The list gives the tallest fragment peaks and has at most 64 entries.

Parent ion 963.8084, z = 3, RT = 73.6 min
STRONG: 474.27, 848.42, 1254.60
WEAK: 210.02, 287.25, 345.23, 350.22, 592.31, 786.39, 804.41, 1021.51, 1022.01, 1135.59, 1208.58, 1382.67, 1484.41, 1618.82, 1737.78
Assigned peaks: 345.23 (y(3) +RGL) | 474.27 (y(4) +E) | 848.42 (y(8)) | 1254.60 (y(12)) | 1382.67 (y(14) +GA) | 1737.78 (y(17) +PEE) | 786.39 (b(8)) | 1021.51 (b(20)^2+) | 1208.58 (b(24)^2+) | 1135.59 (b(11)-NH3) | 1022.01 (b(20)^2+ iso1)
Proposed sequence: RQSAQGASPLRPEEGAPPPDATSDERGL, probability 0.90
Elemental formula: C119H193N39O45
Precursor mass error: +0.7 ppm
Matched intensity: 88%
Bonds covered: 7 of 27
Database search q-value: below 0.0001
From protein: Uncharacterized protein (LtaPh_1503300, A0A640KHI2)
Protein positions: 772-799
Species: Leishmania tarentolae

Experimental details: Species listed for the study: Leishmania tarentolae and Trypanosoma cruzi cruzi. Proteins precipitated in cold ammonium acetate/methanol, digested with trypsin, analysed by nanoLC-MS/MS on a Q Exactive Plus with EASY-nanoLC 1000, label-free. Proteins were subjected to digestion with trypsin. Method used for fragmentation: HCD.